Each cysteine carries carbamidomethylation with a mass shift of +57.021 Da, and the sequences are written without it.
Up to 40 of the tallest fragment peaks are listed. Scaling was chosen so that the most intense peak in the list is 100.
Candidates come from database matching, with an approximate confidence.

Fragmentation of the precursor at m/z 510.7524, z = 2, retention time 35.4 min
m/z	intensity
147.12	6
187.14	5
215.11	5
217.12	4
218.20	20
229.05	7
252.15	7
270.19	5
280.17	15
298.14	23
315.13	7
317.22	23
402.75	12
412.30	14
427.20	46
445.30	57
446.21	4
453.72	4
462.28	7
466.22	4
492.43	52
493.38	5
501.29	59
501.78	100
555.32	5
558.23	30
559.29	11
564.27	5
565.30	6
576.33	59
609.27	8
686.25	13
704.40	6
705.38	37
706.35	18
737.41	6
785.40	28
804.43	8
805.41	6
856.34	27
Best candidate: ESVEMQVAK [0.99]
Monoisotopic mass: 1019.4957 Da | Mass error: -5.4 ppm | Intensity explained: 68% | Organism: Prymnesium parvum | Neutral mass: 1019.490 Da | Order taken from the database: E1-S2
Assigned peaks: {"y1": 147.12, "b2": 217.12, "y2": 218.20, "b3-H2O": 298.14, "y3": 317.22, "y7(2+)": 402.75, "b4-H2O": 427.20, "y4": 445.30, "parent-H2O(2+)": 501.78, "b5-H2O": 558.23, "y5": 576.33, "b6-H2O": 686.25, "b6": 704.40, "y6": 705.38, "y6 M+1": 706.35, "b7-H2O": 785.40, "y7": 804.43, "b8-H2O": 856.34}

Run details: The biological material was derived from Prymnesium parvum. Conditions of this sample: strain: 12B1; material: lyophilized cell pellet; extract: tryptic peptides (urea/SDS lysate). enzyme=trypsin. How were the spectra acquired? On Orbitrap Fusion, using CID. Low-resolution MS/MS; allow 0.5 m/z on fragment masses.